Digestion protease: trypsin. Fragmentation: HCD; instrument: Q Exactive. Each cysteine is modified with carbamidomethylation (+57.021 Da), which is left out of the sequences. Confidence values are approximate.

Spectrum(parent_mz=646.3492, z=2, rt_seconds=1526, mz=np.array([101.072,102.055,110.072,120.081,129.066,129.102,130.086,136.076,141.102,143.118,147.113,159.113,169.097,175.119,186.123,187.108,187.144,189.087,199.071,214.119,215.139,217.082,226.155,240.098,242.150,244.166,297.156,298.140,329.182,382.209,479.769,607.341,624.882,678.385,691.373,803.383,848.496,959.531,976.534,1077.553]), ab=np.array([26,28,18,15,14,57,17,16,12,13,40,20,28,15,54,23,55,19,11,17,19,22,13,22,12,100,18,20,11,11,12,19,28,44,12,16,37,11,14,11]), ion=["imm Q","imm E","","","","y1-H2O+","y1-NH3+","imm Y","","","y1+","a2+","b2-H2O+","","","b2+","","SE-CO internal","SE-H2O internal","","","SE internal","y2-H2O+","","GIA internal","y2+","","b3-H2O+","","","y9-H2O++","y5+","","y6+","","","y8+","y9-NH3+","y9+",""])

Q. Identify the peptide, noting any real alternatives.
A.
  VSEQGIAYTVPK	secure

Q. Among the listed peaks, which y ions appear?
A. y1, y2, y5, y6, y8 and y9.